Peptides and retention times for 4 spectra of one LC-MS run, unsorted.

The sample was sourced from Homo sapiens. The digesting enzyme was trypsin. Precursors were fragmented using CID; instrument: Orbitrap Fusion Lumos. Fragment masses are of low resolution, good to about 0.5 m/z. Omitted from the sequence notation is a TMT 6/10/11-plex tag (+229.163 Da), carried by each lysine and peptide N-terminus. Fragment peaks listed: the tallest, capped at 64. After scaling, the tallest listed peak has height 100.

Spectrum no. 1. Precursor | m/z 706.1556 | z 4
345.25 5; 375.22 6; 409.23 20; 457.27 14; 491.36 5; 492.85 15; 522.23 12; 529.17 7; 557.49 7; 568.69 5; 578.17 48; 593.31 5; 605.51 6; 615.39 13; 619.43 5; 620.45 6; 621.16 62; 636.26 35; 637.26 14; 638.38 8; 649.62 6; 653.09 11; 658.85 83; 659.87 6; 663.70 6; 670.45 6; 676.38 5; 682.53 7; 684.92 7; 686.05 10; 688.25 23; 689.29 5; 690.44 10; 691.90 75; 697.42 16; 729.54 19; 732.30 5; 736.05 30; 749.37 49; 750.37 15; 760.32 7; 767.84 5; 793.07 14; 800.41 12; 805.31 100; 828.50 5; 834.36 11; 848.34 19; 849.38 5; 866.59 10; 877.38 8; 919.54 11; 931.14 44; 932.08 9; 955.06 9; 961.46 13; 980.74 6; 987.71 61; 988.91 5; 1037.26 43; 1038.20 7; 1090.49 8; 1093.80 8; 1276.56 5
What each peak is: y3 (409.23); y4 (522.23); y5 (636.26); y6 (749.37); y6^2 (375.22); y7 (848.34); y8 (961.46); y9 (1090.49); y10^2 (619.43); y11^2 (676.38); y13^2 (919.54); y14^2 (955.06); b5 (800.41); b6^2 (457.27); b7^2 (492.85); b9^2 (736.05); b10^2 (793.07); b11^2 (866.59); b12^2 (931.14); b13^2 (987.71); b14^2 (1037.26); b15^2 (1093.80); y6-NH3 (732.30); y5+i (637.26); y6+i (750.37); y7+i (849.38)
Putative peptide: SILEQLAEKNFELVINLSM(+15.99)R (confidence 99%)
RT: 51.1 min

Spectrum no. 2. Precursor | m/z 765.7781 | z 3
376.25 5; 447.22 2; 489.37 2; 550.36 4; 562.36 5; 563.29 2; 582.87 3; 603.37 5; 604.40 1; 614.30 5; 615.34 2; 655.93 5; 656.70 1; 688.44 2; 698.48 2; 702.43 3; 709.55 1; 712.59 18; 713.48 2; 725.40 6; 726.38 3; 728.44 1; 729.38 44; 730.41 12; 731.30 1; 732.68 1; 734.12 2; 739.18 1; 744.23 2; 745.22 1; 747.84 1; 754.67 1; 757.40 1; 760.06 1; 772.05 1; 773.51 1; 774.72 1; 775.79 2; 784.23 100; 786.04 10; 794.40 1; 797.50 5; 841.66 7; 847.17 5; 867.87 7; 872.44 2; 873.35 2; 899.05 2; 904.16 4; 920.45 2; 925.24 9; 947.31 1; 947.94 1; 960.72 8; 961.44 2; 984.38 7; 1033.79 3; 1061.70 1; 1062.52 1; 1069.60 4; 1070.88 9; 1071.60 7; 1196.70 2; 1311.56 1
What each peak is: y1 (376.25); y3 (603.37); y4 (702.43); y6 (920.45); y8 (1196.70); y11^2 (784.23); y12^2 (841.66); b4 (614.30); b5 (729.38); b8^2 (550.36); b10^2 (688.44); b12^2 (797.50); b13^2 (847.17); b14^2 (904.16); b15^2 (960.72); y10-H2O^2 (725.40); y3+i (604.40); b4+i (615.34); b5+i (730.41)
Putative peptide: VGIDDVRDYLFAVNIK (confidence 99%)
RT: 44.8 min

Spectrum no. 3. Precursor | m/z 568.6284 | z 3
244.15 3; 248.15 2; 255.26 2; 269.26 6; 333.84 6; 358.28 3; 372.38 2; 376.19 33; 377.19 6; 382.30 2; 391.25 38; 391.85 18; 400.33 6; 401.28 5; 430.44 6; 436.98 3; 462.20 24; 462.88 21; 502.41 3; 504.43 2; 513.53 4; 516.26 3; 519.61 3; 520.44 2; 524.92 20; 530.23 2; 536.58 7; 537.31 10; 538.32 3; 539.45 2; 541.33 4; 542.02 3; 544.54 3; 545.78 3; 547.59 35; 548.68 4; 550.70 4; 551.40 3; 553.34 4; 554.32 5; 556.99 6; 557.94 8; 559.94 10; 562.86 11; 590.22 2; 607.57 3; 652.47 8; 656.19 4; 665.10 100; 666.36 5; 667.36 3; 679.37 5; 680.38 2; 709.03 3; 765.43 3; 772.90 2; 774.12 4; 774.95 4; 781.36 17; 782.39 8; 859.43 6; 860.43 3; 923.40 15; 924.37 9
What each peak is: y4 (516.26); y5 (679.37); y7 (923.40); y7^2 (462.20); b2 (400.33); b3 (537.31); b4 (666.36); b5 (781.36); b5^2 (391.25); precursor-H2O^3 (562.86); b3+i (538.32); b4+i (667.36); y5+i (680.38); b5+i (782.39); y7+i (924.37)
Putative peptide: VAHEDPM(+15.99)YDIIR (confidence 99%)
RT: 23.2 min

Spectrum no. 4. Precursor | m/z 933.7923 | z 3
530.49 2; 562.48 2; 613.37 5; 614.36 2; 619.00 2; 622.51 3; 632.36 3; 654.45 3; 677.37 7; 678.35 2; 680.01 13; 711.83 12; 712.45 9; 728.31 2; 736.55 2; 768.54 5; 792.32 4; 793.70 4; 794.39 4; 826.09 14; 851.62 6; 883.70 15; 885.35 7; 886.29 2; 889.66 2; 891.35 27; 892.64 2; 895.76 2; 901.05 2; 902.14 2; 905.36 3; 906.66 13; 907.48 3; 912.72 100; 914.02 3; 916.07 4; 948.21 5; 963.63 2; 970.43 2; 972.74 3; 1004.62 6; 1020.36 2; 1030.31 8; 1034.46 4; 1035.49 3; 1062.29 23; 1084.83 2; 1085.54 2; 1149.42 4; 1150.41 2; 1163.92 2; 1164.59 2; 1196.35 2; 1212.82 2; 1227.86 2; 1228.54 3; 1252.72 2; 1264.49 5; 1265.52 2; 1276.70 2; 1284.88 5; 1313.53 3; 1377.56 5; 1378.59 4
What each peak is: y7 (677.37); y8 (792.32); y9 (905.36); y10 (1034.46); y12 (1264.49); y13 (1377.56); b10^2 (711.83); b11^2 (768.54); b12^2 (826.09); b13^2 (883.70); b15^2 (1004.62); b16^2 (1062.29); b5-NH3 (891.35); y7+i (678.35); y10+i (1035.49); y12+i (1265.52); y13+i (1378.59)
Putative peptide: VREM(+15.99)FSQLADLDDELDGM(+15.99)GAIGR (confidence 99%)
RT: 40.5 min